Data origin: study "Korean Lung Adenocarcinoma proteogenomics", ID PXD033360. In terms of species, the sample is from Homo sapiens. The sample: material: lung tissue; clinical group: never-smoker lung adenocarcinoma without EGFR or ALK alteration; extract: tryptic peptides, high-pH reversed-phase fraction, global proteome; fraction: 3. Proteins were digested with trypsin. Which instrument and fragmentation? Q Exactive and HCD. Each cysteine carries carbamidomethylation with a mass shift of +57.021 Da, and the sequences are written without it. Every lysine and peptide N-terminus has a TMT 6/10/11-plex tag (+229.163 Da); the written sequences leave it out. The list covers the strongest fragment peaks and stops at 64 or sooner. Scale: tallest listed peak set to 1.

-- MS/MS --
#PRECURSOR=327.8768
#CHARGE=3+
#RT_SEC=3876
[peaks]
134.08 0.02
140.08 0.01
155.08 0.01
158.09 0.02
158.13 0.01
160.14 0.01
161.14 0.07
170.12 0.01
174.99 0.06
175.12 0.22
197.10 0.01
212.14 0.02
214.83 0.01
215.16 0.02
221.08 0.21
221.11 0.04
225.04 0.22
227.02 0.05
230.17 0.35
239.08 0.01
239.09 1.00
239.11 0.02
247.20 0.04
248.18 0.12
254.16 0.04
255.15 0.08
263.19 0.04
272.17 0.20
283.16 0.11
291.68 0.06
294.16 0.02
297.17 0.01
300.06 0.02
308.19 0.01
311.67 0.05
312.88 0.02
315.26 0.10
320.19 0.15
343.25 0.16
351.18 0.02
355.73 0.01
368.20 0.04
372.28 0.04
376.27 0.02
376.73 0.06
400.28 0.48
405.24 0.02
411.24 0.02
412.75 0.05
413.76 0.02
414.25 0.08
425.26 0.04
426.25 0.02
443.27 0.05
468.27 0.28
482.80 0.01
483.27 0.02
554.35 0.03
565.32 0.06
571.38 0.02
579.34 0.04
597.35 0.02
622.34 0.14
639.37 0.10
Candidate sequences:
1) LGPGRPR [almost certain]
Mods: only the fixed ones | Chemical formula: C40[13C]4H77N14[15N]O10 | Precursor mass error: +0.3 ppm | Share of listed intensity explained: 52% | Bond coverage: 5 of 6 | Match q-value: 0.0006 | Order not shown by the fragments: P3-G4
Peaks accounted for:
int. GP: 155.08
y1-NH3: 158.09
y1: 175.12
intact tag: 230.17
y2-H2O: 254.16
y2-NH3: 255.15
y2: 272.17
y5-NH3++: 283.16
y5++: 291.68
y6-NH3++: 311.67
a1: 315.26
y6++: 320.19
b1: 343.25
b5++: 355.73
int. GPGR: 368.20
a2: 372.28
b2: 400.28
y3-NH3: 411.24
y4-NH3: 468.27
b4: 554.35
y5-NH3: 565.32
y6-NH3: 622.34
y6: 639.37